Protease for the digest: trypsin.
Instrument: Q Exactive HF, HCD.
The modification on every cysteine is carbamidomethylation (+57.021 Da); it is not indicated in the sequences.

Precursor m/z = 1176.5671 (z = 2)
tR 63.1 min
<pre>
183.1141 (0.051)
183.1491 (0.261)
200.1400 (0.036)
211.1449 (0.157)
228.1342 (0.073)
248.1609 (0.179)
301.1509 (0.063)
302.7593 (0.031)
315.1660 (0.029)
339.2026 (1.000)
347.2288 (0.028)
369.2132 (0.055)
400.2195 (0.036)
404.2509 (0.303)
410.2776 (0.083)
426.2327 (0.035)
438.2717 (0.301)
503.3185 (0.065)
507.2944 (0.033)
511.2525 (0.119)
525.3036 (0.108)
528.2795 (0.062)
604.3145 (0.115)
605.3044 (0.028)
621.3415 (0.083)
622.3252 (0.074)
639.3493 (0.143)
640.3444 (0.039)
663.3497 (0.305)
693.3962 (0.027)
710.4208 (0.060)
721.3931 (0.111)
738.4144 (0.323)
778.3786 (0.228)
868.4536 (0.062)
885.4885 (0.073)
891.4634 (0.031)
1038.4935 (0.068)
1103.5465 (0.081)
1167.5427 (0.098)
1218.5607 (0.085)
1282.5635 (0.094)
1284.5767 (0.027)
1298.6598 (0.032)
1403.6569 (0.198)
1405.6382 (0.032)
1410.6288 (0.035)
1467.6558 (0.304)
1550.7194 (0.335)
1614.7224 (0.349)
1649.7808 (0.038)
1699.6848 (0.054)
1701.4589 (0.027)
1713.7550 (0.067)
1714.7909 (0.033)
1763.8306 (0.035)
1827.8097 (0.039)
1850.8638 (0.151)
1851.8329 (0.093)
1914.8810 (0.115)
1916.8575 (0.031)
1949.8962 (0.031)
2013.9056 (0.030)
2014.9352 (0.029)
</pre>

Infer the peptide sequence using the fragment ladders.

Precursor record: m/z 1176.5671 | charge 2+ | neutral mass 2351.120 Da.

y ions in order from the C-terminus, measured from water plus a proton (19.018):
y2 248.1609: +229.1431 = a gap that could be K + T
y3 347.2288: +99.0679 = V
y4 404.2509: +57.0221 = G
y5 503.3185: +99.0676 = V
y6 663.3497: +160.0312 = C(+57.02)
y7 778.3786: +115.0289 = D
y8 891.4634: +113.0848 = L/I
y9 1038.4935: +147.0301 = M(+15.99)
y10 1167.5427: +129.0492 = E
y11 1282.5635: +115.0208 = D
y12 1410.6288: +128.0653 = Q
y13 1467.6558: +57.0270 = G
y14 1614.7224: +147.0666 = F
y ion 1914.8810: +300.1586 = a gap, not read here
Remaining mass between the last y ion and MH+: 437.25 = a gap, not read here

Series: b; read from: N-terminus; start: a proton (1.007):
b2 211.1449: +210.1376 = a gap that could be L/I + P
b3 339.2026: +128.0577 = Q
b4 438.2717: +99.0691 = V
b5 525.3036: +87.0319 = S
b6 639.3493: +114.0457 = N
b7 738.4144: +99.0651 = V
b8 885.4885: +147.0741 = F

That gives <gap 210.1376>QVSNVFGQDEM(+15.99)LDCVGV<gap 229.1431>; these steps do not settle the rest. L stands for leucine or isoleucine, which have the same mass.

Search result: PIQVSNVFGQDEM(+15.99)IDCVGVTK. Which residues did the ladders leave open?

210.1376 Da is PI, whose residues add up to 210.137.
229.1431 Da is TK, whose residues add up to 229.143.
Whole peptide: calculated 2351.114 Da, measured 2351.120.

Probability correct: 99%
Assignments:
a2: 183.1491
int. QV-CO: 200.1400
b2: 211.1449
int. QV: 228.1342
y2: 248.1609
int. VSN: 301.1509
int. QVS: 315.1660
b3: 339.2026
y3: 347.2288
int. VSNV: 400.2195
y4: 404.2509
a4: 410.2776
b4: 438.2717
y5: 503.3185
b5-H2O: 507.2944
b5: 525.3036
b6-H2O: 621.3415
b6-NH3: 622.3252
b6: 639.3493
y6: 663.3497
a7: 710.4208
b7-NH3: 721.3931
b7: 738.4144
y7: 778.3786
b8-NH3: 868.4536
b8: 885.4885
y8: 891.4634
y9: 1038.4935
y10-CH4SO: 1103.5465
y10: 1167.5427
y11-CH4SO: 1218.5607
y11: 1282.5635
y13-CH4SO: 1403.6569
y12: 1410.6288
y13: 1467.6558
y14-CH4SO: 1550.7194
y14: 1614.7224
y15-CH4SO: 1649.7808
y16-CH4SO: 1763.8306
y16: 1827.8097
y17-CH4SO: 1850.8638
y17: 1914.8810
y18: 2013.9056